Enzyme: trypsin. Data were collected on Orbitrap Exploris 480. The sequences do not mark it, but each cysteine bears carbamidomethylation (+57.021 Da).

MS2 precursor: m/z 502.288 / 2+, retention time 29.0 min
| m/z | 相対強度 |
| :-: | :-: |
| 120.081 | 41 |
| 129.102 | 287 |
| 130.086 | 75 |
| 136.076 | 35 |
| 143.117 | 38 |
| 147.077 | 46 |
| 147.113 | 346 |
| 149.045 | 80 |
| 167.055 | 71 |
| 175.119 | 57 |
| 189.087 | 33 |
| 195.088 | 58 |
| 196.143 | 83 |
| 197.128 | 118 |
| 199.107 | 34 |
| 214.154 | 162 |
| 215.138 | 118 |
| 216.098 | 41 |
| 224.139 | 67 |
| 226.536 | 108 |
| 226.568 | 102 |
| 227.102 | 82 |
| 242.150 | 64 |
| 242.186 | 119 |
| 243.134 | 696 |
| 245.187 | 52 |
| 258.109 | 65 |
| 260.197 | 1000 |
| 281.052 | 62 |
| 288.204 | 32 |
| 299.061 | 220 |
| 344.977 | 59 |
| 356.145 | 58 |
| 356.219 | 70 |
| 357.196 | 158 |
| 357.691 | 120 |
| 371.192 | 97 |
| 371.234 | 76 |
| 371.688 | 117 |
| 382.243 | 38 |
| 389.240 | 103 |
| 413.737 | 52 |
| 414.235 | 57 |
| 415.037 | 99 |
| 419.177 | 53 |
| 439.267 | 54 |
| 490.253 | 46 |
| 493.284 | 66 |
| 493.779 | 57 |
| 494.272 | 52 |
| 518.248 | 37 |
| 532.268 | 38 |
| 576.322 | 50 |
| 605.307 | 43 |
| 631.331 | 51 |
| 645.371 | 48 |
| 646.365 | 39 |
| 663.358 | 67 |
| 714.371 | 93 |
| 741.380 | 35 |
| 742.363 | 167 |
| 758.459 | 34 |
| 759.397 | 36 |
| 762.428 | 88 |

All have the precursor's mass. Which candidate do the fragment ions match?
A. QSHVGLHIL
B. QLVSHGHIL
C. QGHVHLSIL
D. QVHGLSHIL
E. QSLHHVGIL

Option B: QLVSHGHIL.

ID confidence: confident
Fragment matches: 214.15 -> a2, 224.14 -> b2-H2O, 242.15 -> b2, 245.19 -> y2, 371.19 -> b7-H2O^2+, 371.69 -> b7-NH3^2+, 382.24 -> y3, 439.27 -> y4, 493.28 -> p-H2O^2+, 493.78 -> p-NH3^2+, 576.32 -> y5, 605.31 -> b6-NH3, 663.36 -> y6, 741.38 -> b7-H2O, 742.36 -> b7-NH3, 759.40 -> b7, 762.43 -> y7